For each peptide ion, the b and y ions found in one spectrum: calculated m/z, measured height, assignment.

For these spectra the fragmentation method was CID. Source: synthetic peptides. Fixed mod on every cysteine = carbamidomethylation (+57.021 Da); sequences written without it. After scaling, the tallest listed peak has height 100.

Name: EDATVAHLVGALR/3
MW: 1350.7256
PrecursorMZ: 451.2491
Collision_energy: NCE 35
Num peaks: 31
175.12 1 y1
180.12 1 y3^2+
208.63 2 y4^2+
245.08 1 b2
258.17 1 y5^2+
288.20 2 y2
314.71 1 y6^2+
316.11 1 b3
359.24 1 y3
362.67 1 b7^2+
383.24 8 y7^2+
416.26 36 y4
417.16 8 b4
418.76 100 y8^2+
419.21 100 b8^2+
468.29 88 y9^2+
468.74 88 b9^2+
497.25 1 b10^2+
515.33 2 y5
516.23 1 b5
518.82 18 y10^2+
554.34 5 y11^2+
587.27 1 b6
589.31 1 b12^2+
611.85 1 y12^2+
628.41 1 y6
724.33 1 b7
765.47 1 y7
836.51 1 y8
837.41 1 b8
935.58 1 y9

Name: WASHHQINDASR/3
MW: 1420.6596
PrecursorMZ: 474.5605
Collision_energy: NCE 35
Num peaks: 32
167.10 1 y3^2+
175.12 2 y1
224.61 1 y4^2+
258.12 8 b2
262.15 5 y2
281.63 3 y5^2+
310.14 7 b5^2+
333.19 24 y3
338.17 4 y6^2+
345.16 2 b3
374.17 12 b6^2+
402.20 6 y7^2+
430.71 35 b7^2+
448.22 25 y4
470.73 1 y8^2+
482.21 1 b4
487.73 7 b8^2+
539.26 11 y9^2+
545.25 16 b9^2+
562.26 73 y5
580.77 1 b10^2+
582.78 100 y10^2+
618.30 74 y11^2+
619.27 24 b5
624.28 2 b11^2+
675.34 20 y6
747.33 3 b6
803.40 6 y7
860.42 1 b7
940.46 5 y8
974.46 1 b8
1089.49 1 b9

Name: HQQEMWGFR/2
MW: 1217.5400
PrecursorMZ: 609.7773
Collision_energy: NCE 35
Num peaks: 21
175.12 1 y1
262.12 1 b4^2+
266.12 25 b2
322.19 3 y2
327.64 1 b5^2+
379.21 24 y3
394.18 3 b3
413.19 1 y6^2+
449.19 1 b7^2+
477.22 1 y7^2+
523.23 11 b4
541.25 14 y8^2+
565.29 25 y4
654.27 6 b5
696.33 21 y5
825.37 27 y6
840.35 8 b6
897.37 3 b7
953.43 100 y7
1044.44 5 b8
1081.49 36 y8

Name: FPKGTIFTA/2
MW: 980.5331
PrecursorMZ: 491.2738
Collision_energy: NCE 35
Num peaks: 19
191.10 38 y2
245.13 3 b2
266.15 1 b5^2+
338.17 11 y3
369.21 3 y7^2+
373.22 8 b3
396.23 5 b7^2+
417.74 8 y8^2+
430.24 1 b4
446.75 100 b8^2+
451.26 3 y4
531.29 2 b5
552.30 1 y5
609.32 2 y6
644.38 35 b6
737.42 8 y7
791.45 94 b7
834.47 4 y8
892.49 6 b8

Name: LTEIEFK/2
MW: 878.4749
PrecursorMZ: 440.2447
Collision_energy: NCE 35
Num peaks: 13
147.11 1 y1
215.14 28 b2
294.18 17 y2
333.18 1 y5^2+
344.18 4 b3
383.70 2 y6^2+
423.22 6 y3
457.27 2 b4
536.31 15 y4
586.31 6 b5
665.35 100 y5
733.38 2 b6
766.40 24 y6

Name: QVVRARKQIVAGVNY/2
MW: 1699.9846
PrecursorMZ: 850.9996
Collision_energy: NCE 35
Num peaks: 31
296.12 2 y2
327.20 5 b3
395.19 1 y3
419.77 2 b7^2+
452.21 4 y4
483.30 14 b4
496.28 3 y9^2+
523.25 11 y5
540.34 6 b9^2+
554.34 6 b5
574.33 7 y10^2+
589.88 9 b10^2+
622.32 3 y6
625.40 15 b11^2+
703.44 22 b13^2+
710.44 7 b6
735.40 3 y7
737.44 9 y13^2+
760.46 100 b14^2+
838.54 4 b7
863.46 1 y8
966.60 2 b8
991.56 7 y9
1079.68 1 b9
1147.66 4 y10
1178.75 1 b10
1218.70 8 y11
1249.79 1 b11
1306.81 6 b12
1405.88 1 b13
1473.86 1 y13

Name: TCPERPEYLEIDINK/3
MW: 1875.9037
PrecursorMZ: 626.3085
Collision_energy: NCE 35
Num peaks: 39
245.14 1 y4^2+
261.16 1 y2
262.09 8 b2
322.64 1 b5^2+
359.14 1 b3
366.20 1 y6^2+
371.17 1 b6^2+
374.24 1 y3
422.74 1 y7^2+
435.69 1 b7^2+
488.18 1 b4
489.27 1 y4
504.27 1 y8^2+
517.22 1 b8^2+
568.80 1 y9^2+
573.77 1 b9^2+
602.35 1 y5
617.32 5 y10^2+
638.29 1 b10^2+
644.28 1 b5
694.83 1 b11^2+
695.37 1 y11^2+
731.39 1 y6
741.33 1 b6
752.34 1 b12^2+
759.89 1 y12^2+
808.42 100 y13^2+
808.88 100 b13^2+
844.48 1 y7
865.91 1 b14^2+
870.38 1 b7
888.44 1 y14^2+
1007.54 1 y8
1033.44 1 b8
1136.58 1 y9
1146.52 1 b9
1233.64 1 y10
1275.57 1 b10
1503.68 1 b12

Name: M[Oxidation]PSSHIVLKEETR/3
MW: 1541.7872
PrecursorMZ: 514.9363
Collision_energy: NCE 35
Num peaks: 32
175.12 16 y1
203.11 2 y3^2+
245.10 11 b2
276.17 35 y2
331.68 8 y5^2+
335.15 5 b6^2+
384.69 9 b7^2+
388.22 11 y6^2+
405.21 12 y3
419.16 5 b4
437.75 25 y7^2+
441.23 32 b8^2+
494.30 100 y8^2+
505.28 10 b9^2+
534.25 16 y4
556.22 6 b5
562.82 11 y9^2+
569.80 5 b10^2+
606.34 25 y10^2+
634.32 30 b11^2+
649.86 56 y11^2+
662.35 24 y5
669.30 7 b6
684.85 13 b12^2+
698.38 58 y12^2+
768.37 9 b7
775.43 9 y6
874.50 8 y7
881.45 7 b8
987.58 2 y8
1009.55 1 b9
1124.64 1 y9